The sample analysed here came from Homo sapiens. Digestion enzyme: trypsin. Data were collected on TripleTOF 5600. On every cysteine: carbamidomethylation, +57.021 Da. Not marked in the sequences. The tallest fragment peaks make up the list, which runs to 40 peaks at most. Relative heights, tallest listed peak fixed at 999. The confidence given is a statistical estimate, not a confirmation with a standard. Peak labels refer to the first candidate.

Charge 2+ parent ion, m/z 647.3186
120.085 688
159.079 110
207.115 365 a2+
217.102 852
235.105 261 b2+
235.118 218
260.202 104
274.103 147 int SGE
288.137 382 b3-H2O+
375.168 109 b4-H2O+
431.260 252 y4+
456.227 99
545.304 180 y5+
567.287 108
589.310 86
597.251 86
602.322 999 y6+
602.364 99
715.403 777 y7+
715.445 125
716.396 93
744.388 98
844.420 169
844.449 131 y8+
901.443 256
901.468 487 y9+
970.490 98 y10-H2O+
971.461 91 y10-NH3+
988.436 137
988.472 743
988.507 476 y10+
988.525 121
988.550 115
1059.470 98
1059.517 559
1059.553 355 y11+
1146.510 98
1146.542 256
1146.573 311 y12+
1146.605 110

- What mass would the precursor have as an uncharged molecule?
  1292.623 Da, the result of (m/z minus 1.00728) times 2.

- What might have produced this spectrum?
  FSASGELGNGNIK [confident]

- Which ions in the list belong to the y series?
  y4, y5, y6, y7, y8, y9, y10, y11 and y12.

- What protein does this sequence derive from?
  Proliferating cell nuclear antigen (PCNA, P12004), residues 169 to 181.

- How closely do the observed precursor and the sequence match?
  The calculated value is m/z 647.3253, and the resulting error is -10.4 ppm.

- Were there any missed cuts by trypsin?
  Missed sites: 0.